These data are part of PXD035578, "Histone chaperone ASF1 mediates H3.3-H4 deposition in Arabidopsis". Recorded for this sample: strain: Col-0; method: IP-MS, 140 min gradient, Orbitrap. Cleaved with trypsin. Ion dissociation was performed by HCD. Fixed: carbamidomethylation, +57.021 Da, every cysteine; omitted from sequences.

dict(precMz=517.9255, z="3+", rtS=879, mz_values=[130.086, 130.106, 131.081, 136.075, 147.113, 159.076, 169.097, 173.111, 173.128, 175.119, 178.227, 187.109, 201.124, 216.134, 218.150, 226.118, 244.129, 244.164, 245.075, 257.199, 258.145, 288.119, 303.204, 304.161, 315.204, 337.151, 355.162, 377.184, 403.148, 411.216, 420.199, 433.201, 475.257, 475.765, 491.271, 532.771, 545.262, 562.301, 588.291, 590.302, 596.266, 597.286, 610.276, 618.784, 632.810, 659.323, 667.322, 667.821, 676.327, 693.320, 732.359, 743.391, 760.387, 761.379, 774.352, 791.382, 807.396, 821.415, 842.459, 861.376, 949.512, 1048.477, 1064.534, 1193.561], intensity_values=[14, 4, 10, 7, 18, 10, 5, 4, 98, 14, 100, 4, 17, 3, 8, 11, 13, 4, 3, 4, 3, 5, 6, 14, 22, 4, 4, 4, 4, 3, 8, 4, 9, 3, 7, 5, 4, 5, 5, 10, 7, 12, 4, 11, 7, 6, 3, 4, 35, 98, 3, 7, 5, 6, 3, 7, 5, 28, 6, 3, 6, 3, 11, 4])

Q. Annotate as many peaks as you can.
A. 175.119 y1, 304.161 y2, 433.201 y3, 596.266 y4, 693.320 y5, 821.415 y6, 949.512 y7, 475.257 y7^2, 1064.534 y8, 532.771 y8^2, 632.810 y10^2, 676.327 y11^2, 201.124 b2, 588.291 y9-H2O^2, 667.322 y11-H2O^2, 173.128 a2, 131.081 internal SA-CO, 159.076 internal SA, 216.134 internal DK-CO, 244.129 internal DK, 245.075 internal ED, 257.199 internal KK, 288.119 internal SAE, 403.148 internal SAED, 136.075 imm Y, 667.821 y11-H2O^2+i

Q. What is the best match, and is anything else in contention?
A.
  SLSAEDKKPYEER, probability 99%

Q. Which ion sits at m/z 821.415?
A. What appears at m/z 821.415 is y6, namely the last 6 residues (KPYEER), charge 1+.